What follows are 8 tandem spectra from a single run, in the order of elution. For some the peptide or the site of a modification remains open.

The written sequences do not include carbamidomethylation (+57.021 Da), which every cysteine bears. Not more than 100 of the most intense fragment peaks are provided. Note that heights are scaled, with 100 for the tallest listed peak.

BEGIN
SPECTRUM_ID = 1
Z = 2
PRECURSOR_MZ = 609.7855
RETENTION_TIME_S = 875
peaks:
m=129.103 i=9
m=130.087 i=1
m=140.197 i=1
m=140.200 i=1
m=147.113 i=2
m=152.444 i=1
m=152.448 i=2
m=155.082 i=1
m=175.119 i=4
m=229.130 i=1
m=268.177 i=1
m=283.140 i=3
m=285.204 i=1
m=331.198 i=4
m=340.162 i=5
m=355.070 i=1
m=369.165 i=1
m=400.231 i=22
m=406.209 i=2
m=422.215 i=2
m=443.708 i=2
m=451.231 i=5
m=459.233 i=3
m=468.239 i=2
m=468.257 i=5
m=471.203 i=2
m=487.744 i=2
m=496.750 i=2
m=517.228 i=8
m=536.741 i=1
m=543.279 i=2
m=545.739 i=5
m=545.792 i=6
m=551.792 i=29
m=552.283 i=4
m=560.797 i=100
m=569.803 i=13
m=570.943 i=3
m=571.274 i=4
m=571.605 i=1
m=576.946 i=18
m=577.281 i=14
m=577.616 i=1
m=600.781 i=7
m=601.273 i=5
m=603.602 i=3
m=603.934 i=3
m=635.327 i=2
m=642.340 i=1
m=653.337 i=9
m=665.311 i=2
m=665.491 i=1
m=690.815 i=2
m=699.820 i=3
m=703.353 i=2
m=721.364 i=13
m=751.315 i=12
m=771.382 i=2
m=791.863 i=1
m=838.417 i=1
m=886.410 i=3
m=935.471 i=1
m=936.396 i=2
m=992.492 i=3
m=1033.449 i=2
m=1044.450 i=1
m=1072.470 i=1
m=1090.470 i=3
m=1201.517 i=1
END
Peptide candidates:
1. KGPGQPSS(ph)PQR - 0.90
2. KGPGQPS(ph)SPQR - 0.05
Localization is not certain.
Fragment assignments under the best match:
- precursor-H3PO4^2, 560.797
- y3, 400.231
- b8-H3PO4, 721.364
- y6, 751.315
- y6-H3PO4, 653.337
- y9^2, 517.228
- precursor-H2O^2, 600.781
- y10^2, 545.739
- b5-NH3, 451.231
- precursor-NH3^2, 601.273
- b5, 468.257
- internal GPGQ, 340.162
- y1, 175.119
- y10-H3PO4, 992.492
- internal PGQ, 283.140
- y10, 1090.470
- y9-H3PO4^2, 468.239
- y10-H3PO4^2, 496.750
- y9, 1033.449
- y8, 936.396
- b10, 1044.450
- y9-H3PO4, 935.471
- internal GP, 155.082
- y8-H3PO4, 838.417

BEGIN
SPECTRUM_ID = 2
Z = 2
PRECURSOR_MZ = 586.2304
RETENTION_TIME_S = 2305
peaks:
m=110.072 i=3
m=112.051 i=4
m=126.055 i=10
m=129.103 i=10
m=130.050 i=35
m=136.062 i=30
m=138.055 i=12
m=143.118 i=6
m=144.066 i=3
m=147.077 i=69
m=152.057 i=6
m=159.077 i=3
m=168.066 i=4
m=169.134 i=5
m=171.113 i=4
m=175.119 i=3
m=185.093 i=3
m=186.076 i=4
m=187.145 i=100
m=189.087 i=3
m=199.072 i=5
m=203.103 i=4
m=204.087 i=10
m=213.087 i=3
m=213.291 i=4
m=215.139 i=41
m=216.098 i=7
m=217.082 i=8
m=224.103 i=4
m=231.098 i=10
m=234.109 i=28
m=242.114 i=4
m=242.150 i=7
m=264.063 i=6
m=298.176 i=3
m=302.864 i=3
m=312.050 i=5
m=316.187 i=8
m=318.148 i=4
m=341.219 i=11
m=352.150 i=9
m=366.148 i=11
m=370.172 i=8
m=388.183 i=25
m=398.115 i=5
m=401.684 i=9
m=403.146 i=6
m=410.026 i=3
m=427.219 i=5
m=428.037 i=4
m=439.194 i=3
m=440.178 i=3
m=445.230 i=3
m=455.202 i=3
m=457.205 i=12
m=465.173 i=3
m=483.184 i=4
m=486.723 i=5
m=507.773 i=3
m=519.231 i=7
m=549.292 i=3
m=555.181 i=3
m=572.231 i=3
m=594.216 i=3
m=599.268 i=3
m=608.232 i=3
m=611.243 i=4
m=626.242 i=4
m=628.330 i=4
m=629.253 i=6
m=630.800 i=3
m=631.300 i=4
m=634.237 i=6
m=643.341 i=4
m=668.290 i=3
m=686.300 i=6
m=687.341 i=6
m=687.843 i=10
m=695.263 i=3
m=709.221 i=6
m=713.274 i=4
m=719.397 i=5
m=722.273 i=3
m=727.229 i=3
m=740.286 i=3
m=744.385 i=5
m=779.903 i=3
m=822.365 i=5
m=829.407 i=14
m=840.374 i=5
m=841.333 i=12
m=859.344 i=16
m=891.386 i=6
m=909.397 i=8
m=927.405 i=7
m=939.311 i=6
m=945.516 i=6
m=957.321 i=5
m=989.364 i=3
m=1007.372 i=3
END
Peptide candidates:
1. TLTEGDS(ph)PGSQ - 0.99
Fragment assignments:
- a2, 187.145
- y1, 147.077
- b2, 215.139
- y1-NH3, 130.050
- y2, 234.109
- y4, 388.183
- y9-H3PO4, 859.344
- y5-H3PO4, 457.205
- internal TE, 231.098
- b3, 316.187
- y4-H2O, 370.172
- y2-NH3, 217.082
- y2-H2O, 216.098
- b10-H3PO4, 927.405
- b7-H3PO4, 686.300
- y7-H3PO4, 629.253
- internal TEGD, 403.146
- y9-H2O, 939.311
- y7-H2O, 709.221
- y9, 957.321
- b4-H2O, 427.219
- b9-H3PO4, 840.374
- internal PGS-H2O, 224.103
- internal TE-CO, 203.103
- internal PGS, 242.114
- b3-H2O, 298.176
- y7, 727.229
- y5, 555.181
- b4, 445.230
- y6-H3PO4, 572.231
- b10-H2O, 1007.372
- b6-H2O, 599.268
- internal TE-H2O, 213.087

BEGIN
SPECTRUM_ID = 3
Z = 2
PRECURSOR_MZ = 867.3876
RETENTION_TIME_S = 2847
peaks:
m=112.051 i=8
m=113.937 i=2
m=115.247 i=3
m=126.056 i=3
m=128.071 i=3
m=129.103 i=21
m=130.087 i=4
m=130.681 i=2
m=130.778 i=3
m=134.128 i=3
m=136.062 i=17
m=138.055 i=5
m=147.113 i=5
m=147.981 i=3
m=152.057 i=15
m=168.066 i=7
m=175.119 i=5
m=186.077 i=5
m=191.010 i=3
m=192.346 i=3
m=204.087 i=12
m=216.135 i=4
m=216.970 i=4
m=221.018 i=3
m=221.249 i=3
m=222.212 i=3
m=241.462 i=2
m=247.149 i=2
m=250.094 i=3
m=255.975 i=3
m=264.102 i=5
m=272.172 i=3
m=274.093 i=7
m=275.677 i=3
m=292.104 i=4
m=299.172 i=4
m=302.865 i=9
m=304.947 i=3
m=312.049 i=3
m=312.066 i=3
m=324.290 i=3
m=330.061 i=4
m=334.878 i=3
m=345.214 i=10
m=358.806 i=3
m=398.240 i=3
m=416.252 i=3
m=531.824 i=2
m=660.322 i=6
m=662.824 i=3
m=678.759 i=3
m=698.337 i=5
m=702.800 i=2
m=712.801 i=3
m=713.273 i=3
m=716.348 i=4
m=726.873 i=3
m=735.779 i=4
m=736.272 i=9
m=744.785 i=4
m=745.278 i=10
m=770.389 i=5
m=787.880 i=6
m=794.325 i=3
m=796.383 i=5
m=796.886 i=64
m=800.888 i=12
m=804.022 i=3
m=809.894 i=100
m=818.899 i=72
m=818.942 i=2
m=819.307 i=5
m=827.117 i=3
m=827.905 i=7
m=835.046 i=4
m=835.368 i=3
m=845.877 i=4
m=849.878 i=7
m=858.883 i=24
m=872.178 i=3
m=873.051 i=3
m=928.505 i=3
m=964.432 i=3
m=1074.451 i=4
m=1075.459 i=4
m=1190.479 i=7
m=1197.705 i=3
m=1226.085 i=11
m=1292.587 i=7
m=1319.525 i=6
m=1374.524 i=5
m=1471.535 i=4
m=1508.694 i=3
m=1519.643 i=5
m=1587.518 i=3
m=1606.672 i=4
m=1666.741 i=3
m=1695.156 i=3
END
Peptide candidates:
1. KSTVEDFEANTS(ph)PTK - 0.65
2. KSTVEDFEANT(ph)SPTK - 0.20
Localization is not certain.
Fragment assignments under the best match:
- y1-H2O, 129.103
- y3, 345.214
- b6, 660.322
- y1, 147.113
- y9 iso1, 1075.459
- y1-NH3, 130.087
- b2, 216.135
- y9, 1074.451
- b3-H2O, 299.172
- b4, 416.252
- b4-H2O, 398.240

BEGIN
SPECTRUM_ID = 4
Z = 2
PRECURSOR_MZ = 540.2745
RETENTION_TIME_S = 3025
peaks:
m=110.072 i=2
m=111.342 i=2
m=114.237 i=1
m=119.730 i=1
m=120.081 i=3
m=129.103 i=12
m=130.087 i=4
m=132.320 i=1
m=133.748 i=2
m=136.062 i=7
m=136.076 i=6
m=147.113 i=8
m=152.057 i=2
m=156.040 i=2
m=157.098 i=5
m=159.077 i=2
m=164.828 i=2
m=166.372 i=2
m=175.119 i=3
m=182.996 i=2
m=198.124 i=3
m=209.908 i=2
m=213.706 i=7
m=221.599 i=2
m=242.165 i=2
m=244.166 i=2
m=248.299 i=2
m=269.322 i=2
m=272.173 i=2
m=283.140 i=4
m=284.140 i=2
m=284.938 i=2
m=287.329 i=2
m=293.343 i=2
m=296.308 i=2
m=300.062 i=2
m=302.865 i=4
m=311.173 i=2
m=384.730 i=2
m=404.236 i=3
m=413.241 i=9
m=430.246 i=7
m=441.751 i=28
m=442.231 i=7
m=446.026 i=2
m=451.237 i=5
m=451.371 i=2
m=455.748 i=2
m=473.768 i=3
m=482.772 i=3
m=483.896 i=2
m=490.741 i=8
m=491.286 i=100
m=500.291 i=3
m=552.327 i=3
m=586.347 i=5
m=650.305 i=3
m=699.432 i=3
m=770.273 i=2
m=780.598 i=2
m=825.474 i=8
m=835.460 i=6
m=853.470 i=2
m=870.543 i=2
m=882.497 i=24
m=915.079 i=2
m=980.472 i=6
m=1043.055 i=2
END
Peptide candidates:
1. VGGS(ph)IRPWK - 0.99
Fragment assignments:
- precursor-H3PO4^2, 491.286
- y8-H3PO4^2, 441.751
- y8-H3PO4, 882.497
- a2, 129.103
- y7-H3PO4^2, 413.241
- y7-H3PO4, 825.474
- y8^2, 490.741
- y1, 147.113
- y3, 430.246
- b8-H3PO4, 835.460
- y8, 980.472
- b2, 157.098
- y4, 586.347
- b4-H3PO4, 283.140
- y1-NH3, 130.087
- y5, 699.432
- b6-H3PO4, 552.327
- b6, 650.305
- internal PW, 284.140
- y6-H3PO4^2, 384.730

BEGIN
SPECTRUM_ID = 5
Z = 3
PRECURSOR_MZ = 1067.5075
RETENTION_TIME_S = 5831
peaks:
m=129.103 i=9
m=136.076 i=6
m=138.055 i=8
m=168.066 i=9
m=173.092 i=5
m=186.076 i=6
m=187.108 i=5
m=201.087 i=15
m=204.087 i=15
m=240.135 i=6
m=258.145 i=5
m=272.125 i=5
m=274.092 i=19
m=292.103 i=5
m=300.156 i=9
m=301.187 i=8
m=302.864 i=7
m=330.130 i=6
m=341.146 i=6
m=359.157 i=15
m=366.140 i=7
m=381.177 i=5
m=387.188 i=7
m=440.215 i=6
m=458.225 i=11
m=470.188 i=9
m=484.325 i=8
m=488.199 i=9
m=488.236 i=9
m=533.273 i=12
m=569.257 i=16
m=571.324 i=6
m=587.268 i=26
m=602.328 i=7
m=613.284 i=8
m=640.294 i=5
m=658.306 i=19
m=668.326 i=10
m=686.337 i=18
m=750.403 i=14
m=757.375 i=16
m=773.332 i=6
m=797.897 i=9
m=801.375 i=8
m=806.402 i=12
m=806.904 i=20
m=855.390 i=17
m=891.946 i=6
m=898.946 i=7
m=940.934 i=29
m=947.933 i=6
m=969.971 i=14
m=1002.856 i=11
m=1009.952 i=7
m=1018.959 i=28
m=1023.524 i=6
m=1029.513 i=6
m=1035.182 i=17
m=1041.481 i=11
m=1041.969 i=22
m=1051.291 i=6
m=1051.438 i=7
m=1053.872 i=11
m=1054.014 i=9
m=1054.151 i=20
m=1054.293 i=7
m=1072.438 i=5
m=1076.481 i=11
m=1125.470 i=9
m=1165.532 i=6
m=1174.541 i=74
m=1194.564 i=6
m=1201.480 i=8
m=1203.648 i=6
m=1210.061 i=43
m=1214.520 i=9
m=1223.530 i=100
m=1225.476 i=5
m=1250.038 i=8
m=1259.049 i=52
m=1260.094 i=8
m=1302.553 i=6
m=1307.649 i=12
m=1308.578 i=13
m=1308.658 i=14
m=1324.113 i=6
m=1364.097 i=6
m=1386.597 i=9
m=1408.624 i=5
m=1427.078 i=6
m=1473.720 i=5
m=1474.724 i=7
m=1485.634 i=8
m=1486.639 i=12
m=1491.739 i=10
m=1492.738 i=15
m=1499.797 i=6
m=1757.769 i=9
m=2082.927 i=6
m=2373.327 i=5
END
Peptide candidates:
1. VKEVHDELEDLPSPPPPLS(ph)PPPTTS(ph)PHK - 0.45
2. VKEVHDELEDLPSPPPPLS(ph)PPPT(ph)TSPHK - 0.05
3. VKEVHDELEDLPSPPPPLS(ph)PPPTT(ph)SPHK - 0.05
Localization is not certain.
Fragment assignments under the best match:
- y15-H3PO4^2 iso1, 806.904
- y15^2, 855.390
- b13 iso1, 1492.738
- b11 iso1, 1308.658
- b11, 1307.649
- y15-H3PO4^2, 806.402
- y9, 1041.481
- b13, 1491.739
- y1-H2O, 129.103
- b13-NH3, 1474.724
- y24-H2O^2, 1364.097
- y24-H3PO4^2, 1324.113
- b10, 1194.564
- b16^2, 891.946
- b13-H2O, 1473.720

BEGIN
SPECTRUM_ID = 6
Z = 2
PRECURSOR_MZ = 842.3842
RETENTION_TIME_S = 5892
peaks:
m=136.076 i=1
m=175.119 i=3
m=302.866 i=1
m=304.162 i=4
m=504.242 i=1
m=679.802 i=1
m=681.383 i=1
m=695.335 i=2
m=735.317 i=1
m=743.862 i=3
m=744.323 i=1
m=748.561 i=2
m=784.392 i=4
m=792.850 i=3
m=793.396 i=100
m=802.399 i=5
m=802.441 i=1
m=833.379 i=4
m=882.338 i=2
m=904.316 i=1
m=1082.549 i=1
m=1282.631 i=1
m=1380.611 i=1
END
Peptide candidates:
1. GIYS(ph)CIHGVAIEER - 0.50
2. GIY(ph)SCIHGVAIEER - 0.10
Localization is not certain.
Fragment assignments under the best match:
- precursor-H3PO4^2, 793.396
- y2, 304.162
- precursor-H2O^2, 833.379
- y1, 175.119
- b12-H3PO4, 1282.631
- imm(Y), 136.076
- b12, 1380.611

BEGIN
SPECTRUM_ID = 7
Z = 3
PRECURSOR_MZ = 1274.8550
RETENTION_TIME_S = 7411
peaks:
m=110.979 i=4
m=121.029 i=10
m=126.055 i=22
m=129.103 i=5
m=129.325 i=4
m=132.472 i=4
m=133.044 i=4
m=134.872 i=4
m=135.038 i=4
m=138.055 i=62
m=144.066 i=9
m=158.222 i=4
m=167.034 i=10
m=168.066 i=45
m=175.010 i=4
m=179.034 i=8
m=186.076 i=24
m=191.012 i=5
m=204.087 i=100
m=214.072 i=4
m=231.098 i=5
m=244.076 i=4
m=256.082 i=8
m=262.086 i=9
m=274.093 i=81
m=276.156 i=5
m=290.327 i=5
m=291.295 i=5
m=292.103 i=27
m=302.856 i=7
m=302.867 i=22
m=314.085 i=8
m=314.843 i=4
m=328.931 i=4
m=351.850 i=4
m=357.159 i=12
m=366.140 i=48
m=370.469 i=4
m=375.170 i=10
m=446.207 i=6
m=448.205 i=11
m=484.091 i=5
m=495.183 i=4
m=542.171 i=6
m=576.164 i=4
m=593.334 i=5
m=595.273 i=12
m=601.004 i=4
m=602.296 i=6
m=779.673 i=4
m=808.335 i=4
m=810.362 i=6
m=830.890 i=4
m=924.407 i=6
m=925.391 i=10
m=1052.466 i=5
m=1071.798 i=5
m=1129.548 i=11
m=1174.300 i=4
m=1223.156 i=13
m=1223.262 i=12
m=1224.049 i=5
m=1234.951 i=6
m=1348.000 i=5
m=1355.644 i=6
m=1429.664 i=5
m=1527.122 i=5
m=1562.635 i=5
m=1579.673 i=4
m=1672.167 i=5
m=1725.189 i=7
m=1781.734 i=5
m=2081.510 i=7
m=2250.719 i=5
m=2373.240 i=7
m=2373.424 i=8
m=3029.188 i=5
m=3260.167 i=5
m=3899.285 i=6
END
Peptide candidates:
1. CTIAGVAYGHVPEPEDYGCS(ph)PDEWQNSQFGDEK - 0.80
2. CTIAGVAYGHVPEPEDY(ph)GCSPDEWQNSQFGDEK - 0.10
Localization is not certain.
Fragment assignments under the best match:
- y5, 595.273
- b3-H2O, 357.159
- y4, 448.205
- b11, 1129.548
- b3, 375.170
- b2, 262.086
- y7, 810.362
- y8, 924.407
- b4, 446.207
- b13, 1355.644
- b6, 602.296
- y1-H2O, 129.103
- y2, 276.156
- y13-NH3, 1562.635
- y9, 1052.466
- a1, 133.044
- y13, 1579.673
- b2-H2O, 244.076

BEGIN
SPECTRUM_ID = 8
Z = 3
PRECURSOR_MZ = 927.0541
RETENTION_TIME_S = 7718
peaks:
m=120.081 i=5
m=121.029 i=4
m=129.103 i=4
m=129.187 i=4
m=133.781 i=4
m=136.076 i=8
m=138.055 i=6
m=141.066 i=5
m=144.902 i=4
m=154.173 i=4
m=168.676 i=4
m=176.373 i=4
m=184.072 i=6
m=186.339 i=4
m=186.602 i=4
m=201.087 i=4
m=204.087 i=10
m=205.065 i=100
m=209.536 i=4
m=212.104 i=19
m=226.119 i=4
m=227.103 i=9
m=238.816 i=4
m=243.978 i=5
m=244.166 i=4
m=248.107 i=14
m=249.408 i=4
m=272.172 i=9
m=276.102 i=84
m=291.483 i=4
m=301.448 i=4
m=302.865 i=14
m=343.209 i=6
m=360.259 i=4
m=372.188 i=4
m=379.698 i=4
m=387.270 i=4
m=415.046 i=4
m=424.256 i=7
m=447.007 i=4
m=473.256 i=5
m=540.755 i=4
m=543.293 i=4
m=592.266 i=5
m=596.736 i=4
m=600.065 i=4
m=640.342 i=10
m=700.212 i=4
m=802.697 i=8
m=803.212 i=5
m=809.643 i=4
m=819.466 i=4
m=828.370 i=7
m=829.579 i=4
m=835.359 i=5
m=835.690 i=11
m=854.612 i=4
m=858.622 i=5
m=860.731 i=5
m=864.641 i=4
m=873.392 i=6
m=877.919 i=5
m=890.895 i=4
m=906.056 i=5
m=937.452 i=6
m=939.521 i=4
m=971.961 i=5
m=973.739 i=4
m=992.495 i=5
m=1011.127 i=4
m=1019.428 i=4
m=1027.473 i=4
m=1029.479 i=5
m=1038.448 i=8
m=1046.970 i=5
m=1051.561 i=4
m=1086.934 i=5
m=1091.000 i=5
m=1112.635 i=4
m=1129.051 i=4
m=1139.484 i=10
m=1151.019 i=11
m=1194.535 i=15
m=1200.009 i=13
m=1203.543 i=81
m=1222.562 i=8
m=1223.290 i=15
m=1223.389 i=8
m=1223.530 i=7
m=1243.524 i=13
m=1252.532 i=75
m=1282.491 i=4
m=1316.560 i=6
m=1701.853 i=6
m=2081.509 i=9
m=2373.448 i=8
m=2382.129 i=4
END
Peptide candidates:
1. M(ox)GAPESGLAEYLFDKHTLGDS(ph)DNES - 0.50
2. M(ox)GAPESGLAEYLFDKHTLGDSDNES(ph) - 0.35
Localization is not certain.
Fragment assignments under the best match:
- b2, 205.065
- b3, 276.102
- y22-H3PO4^2, 1203.543
- y22^2, 1252.532
- b3-CH4SO, 212.104
- a3, 248.107
- y22-H2O^2, 1243.524
- y22^3 iso1, 835.690
- y20^2, 1139.484
- internal PE, 227.103
- imm(Y), 136.076
- y24^2, 1316.560
- b16-NH3^2, 873.392
- y19-H3PO4^2, 1046.970
- y7, 803.212
- b2-CH4SO, 141.066
- imm(F), 120.081
- y22^3, 835.359
- y11, 1282.491
- internal GAP, 226.119
- internal AE, 201.087

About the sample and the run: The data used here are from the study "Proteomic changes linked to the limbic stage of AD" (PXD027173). The biological material was derived from Homo sapiens. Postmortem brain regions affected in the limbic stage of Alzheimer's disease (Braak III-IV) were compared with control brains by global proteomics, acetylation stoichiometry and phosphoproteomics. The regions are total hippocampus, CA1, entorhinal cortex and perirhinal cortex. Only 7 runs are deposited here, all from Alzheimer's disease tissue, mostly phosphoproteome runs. Sample conditions: material: brain tissue, entorhinal cortex; clinical group: Alzheimer's disease (Braak stage III-IV); extract: Fe(III)-IMAC phosphopeptide enrichment. The proteins underwent trypsin digestion. Instrument: Q Exactive HF; fragmentation: HCD.